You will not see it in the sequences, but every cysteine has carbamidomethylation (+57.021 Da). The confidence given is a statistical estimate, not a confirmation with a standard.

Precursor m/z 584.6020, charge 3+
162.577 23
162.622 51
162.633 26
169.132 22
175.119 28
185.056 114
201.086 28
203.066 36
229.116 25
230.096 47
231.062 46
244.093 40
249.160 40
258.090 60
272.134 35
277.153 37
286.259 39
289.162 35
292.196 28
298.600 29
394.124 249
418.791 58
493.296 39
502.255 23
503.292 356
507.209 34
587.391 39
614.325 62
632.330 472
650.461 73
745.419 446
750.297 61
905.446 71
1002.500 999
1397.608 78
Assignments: 175.119 (y1); 203.066 (a2); 229.116 (internal-LD); 230.096 (internal-PC-28); 231.062 (b2); 244.093 (internal-DQ); 249.160 (internal-YL-28); 258.090 (internal-PC); 272.134 (y2-17); 277.153 (internal-YL); 289.162 (y2); 394.124 (b3); 503.292 (y4); 507.209 (b4); 614.325 (y5-18); 632.330 (y5); 745.419 (y6); 750.297 (b6); 905.446 (y7); 1002.500 (y8)
Proposed peptide: DDYLDQPCIETINR
Certainty: 0.99
Modifications: only the fixed ones | Formula: C73H114N20O28S | Calculated monoisotopic mass: 1750.7832 Da | Precursor mass error: +0.5 ppm | Intensity explained: 83% | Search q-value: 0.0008 | Precursor neutral mass: 1750.784 Da | Stretches of unproven order: D5-Q6, T11-I12

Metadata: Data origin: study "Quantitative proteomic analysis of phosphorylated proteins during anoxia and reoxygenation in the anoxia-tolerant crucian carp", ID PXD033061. This sample is of Carassius carassius origin. Conditions of this sample: material: brain; extract: phosphopeptides (TiO2 enrichment). The protease used was trypsin. The instrument used was Q Exactive.